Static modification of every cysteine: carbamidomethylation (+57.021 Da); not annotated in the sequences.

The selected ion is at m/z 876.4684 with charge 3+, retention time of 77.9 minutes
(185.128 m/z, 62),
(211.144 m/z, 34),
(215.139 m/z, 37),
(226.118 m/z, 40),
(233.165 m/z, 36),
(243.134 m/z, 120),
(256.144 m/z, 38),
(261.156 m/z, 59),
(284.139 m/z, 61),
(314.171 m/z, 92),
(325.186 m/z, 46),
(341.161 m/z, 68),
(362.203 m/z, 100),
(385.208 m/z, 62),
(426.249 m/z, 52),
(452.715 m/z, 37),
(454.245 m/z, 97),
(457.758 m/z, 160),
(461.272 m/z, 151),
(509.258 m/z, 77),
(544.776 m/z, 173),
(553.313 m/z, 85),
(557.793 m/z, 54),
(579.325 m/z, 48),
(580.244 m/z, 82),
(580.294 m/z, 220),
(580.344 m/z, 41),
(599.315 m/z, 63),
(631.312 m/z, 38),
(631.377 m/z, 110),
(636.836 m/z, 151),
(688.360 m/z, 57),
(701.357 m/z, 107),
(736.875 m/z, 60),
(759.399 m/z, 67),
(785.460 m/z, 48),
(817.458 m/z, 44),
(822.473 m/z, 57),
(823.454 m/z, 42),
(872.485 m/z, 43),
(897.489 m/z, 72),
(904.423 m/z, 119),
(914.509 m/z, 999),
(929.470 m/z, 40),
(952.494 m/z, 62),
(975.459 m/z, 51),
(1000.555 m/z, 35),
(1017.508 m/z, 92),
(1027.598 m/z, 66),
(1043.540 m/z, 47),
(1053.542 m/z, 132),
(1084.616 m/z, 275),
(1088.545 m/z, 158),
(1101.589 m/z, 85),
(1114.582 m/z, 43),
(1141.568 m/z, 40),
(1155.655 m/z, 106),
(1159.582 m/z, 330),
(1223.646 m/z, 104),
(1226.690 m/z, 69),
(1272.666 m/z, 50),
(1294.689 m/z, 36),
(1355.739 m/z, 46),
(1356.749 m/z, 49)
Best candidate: LFDGM[+15.9949]PQVLAALEAAGIPWGIVTNK
ID confidence: 99%
Other contenders: none
Modified residues: oxidation on M5
Elemental formula: C121H191N29O34S
Calculated mass: 2626.3829 Da
Bond coverage: 16 of 24
Observed mass: 2626.383 Da
Order taken from the database: L1-F2, D3-M5, P6-V8, G20-I21, T23-K25
Matched peaks: 185.128: int. LA, 211.144: int. IP, 215.139: int. LE-CO, 226.118: int. PQ, 233.165: a2+, 243.134: int. LE, 256.144: int. PW-CO, 261.156: b2+, 284.139: int. PW, 314.171: int. ALE, 325.186: int. PQV, 341.161: int. PWG, 362.203: y3+, 385.208: int. AALE, 454.245: int. GIPW, 457.758: y8++, 461.272: y4+, 553.313: int. PWGIV, 580.244: b5+, 580.344: int. PQVLAA, 631.377: y6+, 817.458: y7+, 897.489: y8-NH3+, 904.423: b8+, 914.509: y8+, 1017.508: b9+, 1027.598: y9+, 1084.616: y10+, 1088.545: b10+, 1141.568: b11-H2O+, 1155.655: y11+, 1159.582: b11+, 1226.690: y12+, 1272.666: b12+, 1355.739: y13+, 1356.749: y13+ iso1

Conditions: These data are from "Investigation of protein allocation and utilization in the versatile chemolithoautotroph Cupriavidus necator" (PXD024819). The sample was obtained from Cupriavidus necator H16. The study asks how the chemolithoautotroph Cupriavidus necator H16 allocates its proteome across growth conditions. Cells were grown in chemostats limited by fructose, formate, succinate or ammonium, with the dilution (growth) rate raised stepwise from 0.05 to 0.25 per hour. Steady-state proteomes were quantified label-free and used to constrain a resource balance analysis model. Recorded for this sample: strain: H16 (DSM 428); genome: GCA_000009285.2; material: whole cells; setting: chemostat steady state; medium: minimal medium, ammonium limitation (fructose carbon source); dilution rate: 0.25 per hour. Digestion protease: trypsin. Precursors were fragmented using HCD; instrument: Q Exactive HF.